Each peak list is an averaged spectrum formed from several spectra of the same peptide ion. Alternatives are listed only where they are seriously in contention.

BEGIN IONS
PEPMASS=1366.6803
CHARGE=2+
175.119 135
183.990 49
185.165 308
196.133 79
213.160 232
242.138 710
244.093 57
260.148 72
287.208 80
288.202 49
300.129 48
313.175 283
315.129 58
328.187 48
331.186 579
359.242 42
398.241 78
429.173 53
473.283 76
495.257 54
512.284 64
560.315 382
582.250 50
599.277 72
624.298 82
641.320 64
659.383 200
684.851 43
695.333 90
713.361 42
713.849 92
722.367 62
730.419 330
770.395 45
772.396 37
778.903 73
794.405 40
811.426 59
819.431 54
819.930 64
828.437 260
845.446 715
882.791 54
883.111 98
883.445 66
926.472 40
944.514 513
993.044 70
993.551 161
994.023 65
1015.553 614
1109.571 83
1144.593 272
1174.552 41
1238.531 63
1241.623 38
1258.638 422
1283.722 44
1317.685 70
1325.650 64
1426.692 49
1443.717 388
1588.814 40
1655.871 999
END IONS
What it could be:
  M(+15.99)EQELHHRVIGQNEAVDAVSNAIR, 90%
PTMs: oxidation on M1; Monoisotopic mass: 2731.3460 Da; Bonds covered: 15 of 23; Protein match: Chaperone protein ClpB (clpB, P63284); Residues the ladder does not order: M1-R8, G11-Q12
Assignments: 1655.871 is y16, 845.446 is y8, 1015.553 is y10, 944.514 is y9, 1258.638 is y12, 1443.717 is y14, 560.315 is y5, 730.419 is y7, 185.165 is int. VI-CO, 1144.593 is y11, 828.437 is y16++, 213.160 is int. VI, 659.383 is y6, 175.119 is y1, 713.849 is y14-NH3++, 398.241 is int. VIGQ, 473.283 is y4, 778.903 is y15++, 819.930 is y16-NH3++, 722.367 is y14++, 315.129 is int. NEA, 244.093 is int. NE, 819.431 is y16-H2O++, 429.173 is int. GQNE, 1426.692 is y14-NH3, 288.202 is y2, 300.129 is int. GQN, 770.395 is y15-NH3++, 684.851 is y13-H2O++, 713.361 is y14-H2O++, 359.242 is y3

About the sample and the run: Sample species: Escherichia coli. Fragmentation was done with HCD.